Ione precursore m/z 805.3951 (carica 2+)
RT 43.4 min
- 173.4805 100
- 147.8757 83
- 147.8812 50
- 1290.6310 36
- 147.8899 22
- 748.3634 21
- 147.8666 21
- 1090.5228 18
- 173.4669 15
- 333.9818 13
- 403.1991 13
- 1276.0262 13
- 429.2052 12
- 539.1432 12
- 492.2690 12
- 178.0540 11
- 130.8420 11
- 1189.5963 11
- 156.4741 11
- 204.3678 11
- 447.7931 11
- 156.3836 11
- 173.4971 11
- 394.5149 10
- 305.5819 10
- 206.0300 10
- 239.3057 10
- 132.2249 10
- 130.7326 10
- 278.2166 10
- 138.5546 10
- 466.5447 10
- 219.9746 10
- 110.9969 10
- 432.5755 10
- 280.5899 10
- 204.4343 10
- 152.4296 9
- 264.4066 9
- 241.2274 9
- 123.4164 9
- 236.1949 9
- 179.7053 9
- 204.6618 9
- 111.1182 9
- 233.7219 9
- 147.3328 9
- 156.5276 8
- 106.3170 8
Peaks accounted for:
b4-H2O	403.1991
y7	748.3634
y10	1090.5228
y11	1189.5963
y12	1290.6310
Sequences that fit:
  GYVTVNDLGQTTDAR (fairly high, 90%)
Modified residues: none
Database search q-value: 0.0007
Protein: Pyridine nucleotide-disulfide oxidoreductase (DVU_3292, Q725Y2)
Taxon: Nitratidesulfovibrio vulgaris
Precursor neutral mass: 1608.776 Da

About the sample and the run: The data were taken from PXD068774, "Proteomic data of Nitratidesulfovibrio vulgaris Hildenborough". The sample was obtained from Nitratidesulfovibrio vulgaris str. Hildenborough. Sample conditions: strain: Hildenborough DSM 644; material: whole cell pellet; treatment: no sulfamethoxazole; dose: 0 µM; medium: hydrogen, acetate, sulfate; time: day 31, late stationary phase; extract: tryptic digest of crude extract. The proteins had been digested by trypsin. MS2 spectra: HCD, acquired on Orbitrap Fusion.